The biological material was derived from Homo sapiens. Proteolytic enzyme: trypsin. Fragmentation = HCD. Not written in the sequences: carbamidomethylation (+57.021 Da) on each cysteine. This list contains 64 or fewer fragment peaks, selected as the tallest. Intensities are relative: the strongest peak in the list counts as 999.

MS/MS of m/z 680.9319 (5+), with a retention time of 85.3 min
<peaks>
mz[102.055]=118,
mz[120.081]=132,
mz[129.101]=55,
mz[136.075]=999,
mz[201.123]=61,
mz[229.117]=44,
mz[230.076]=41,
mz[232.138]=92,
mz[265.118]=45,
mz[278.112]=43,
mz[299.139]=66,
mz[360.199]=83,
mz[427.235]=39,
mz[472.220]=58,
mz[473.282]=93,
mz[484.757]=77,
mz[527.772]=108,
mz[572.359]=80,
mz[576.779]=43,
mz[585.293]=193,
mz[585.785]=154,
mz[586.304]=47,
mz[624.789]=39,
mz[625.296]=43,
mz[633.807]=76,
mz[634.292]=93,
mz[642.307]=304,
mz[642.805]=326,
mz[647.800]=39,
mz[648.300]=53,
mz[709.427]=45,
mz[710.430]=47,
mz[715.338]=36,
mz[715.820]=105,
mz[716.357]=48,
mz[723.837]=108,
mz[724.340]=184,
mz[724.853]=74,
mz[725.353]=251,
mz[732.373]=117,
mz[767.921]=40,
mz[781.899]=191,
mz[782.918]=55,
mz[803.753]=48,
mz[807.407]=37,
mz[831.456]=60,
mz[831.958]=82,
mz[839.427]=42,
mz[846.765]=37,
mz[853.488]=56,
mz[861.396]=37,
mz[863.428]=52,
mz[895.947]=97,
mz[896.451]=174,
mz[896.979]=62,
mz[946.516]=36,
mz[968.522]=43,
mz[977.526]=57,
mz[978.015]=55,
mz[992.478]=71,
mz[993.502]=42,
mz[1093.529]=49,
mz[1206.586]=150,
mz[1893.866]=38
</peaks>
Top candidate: AREDIFMETLKDIVEYYNDSNGSHVLQGR as its M+1 isotope, fairly high, 90%
PTMs: none | Molecular formula: C147H227N41O50S | Calculated monoisotopic mass: 3398.6201 Da | Share of listed intensity explained: 67% | From protein: Zinc-alpha-2-glycoprotein (AZGP1, P25311) | Position in protein: 92-120 | Taxon: Homo sapiens | Precursor neutral mass: 3399.623 Da (M+1 peak)
What each peak is: 102.06 [Imm-E]; 120.08 [Imm-F]; 136.08 [Imm-Y]; 201.12 [DI-CO internal]; 229.12 [DI internal]; 230.08 [ND internal]; 232.14 [y2]; 278.11 [YN internal]; 360.20 [y3]; 427.24 [y8(2+)]; 472.22 [b4]; 473.28 [y4]; 527.77 [y10(2+)]; 572.36 [y5]; 576.78 [y11-NH3(2+)]; 585.29 [b5]; 642.31 [y12(2+)]; 642.81 [y12(2+) iso1]; 715.34 [b6-NH3]; 716.36 [b12-H2O(2+)]; 723.84 [y13(2+)]; 724.34 [y13(2+) iso1]; 725.35 [b12(2+)]; 732.37 [b6]; 781.90 [b13(2+)]; 895.95 [b15(2+)]; 896.45 [b15(2+) iso1]; 1206.59 [b10]